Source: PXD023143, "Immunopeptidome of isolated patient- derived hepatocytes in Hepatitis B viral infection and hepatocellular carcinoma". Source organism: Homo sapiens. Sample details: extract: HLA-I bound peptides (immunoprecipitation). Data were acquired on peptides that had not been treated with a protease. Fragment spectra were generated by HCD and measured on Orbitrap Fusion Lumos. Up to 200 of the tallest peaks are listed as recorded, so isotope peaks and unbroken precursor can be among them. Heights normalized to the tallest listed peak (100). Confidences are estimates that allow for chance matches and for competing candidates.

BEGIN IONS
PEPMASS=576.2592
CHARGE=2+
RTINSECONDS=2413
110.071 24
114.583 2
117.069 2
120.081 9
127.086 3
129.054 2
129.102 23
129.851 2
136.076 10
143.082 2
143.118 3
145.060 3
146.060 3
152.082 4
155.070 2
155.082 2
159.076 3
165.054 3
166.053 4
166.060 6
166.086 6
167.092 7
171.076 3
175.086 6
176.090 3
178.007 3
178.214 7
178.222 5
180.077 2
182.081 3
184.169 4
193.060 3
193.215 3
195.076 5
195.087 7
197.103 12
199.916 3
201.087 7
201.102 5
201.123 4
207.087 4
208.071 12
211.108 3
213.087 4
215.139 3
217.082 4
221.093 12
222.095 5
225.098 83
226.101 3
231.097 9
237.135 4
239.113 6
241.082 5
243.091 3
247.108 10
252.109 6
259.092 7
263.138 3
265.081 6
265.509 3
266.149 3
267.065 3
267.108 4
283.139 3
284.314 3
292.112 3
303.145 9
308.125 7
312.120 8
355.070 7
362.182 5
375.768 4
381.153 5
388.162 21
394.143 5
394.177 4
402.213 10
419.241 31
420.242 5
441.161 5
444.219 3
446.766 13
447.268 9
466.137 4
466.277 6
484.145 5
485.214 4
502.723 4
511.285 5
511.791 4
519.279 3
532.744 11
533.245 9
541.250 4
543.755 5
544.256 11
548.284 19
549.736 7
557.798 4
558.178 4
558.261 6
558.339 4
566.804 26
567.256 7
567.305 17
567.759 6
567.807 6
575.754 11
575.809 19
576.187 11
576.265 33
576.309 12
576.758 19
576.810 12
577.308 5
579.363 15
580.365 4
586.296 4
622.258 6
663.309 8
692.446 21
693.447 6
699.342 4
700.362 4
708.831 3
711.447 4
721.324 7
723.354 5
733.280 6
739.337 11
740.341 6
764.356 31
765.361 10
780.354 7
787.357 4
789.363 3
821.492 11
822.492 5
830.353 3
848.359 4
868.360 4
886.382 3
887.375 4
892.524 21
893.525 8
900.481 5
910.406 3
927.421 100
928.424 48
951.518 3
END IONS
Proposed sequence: SHYTDEPRF
ID confidence: 0.99
Other contenders: none in contention
Mods: none; Chemical formula: C51H70N14O17; Calculated monoisotopic mass: 1150.5043 Da; Mass error: -0.4 ppm; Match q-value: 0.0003; Protein: Homeobox-containing protein 1 (HMBOX1, Q6NT76); Location: 14-22; Organism: Homo sapiens
What each peak is: 110.07 [Imm-H] | 120.08 [Imm-F] | 136.08 [Imm-Y] | 166.09 [y1] | 197.10 [a2] | 207.09 [b2-H2O] | 217.08 [internal TD] | 225.10 [b2] | 226.10 [b2 13C] | 388.16 [b3] | 402.21 [y3-NH3] | 419.24 [y3] | 420.24 [y3 13C] | 532.74 [y8 2+] | 533.25 [y8 2+ 13C] | 548.28 [y4] | 567.26 [prec-H2O 2+] | 567.76 [prec-H2O 2+ 13C] | 663.31 [y5] | 733.28 [b6] | 764.36 [y6] | 765.36 [y6 13C] | 927.42 [y7] | 928.42 [y7 13C]
Probable second peptide in the scan: EEAEIIRKY, charge 2, m/z 575.81; its peaks: 182.08 [y1] | 259.09 [b2] | 466.28 [y3] | 579.36 [y4] | 692.45 [y5] | 821.49 [y6] | 892.52 [y7]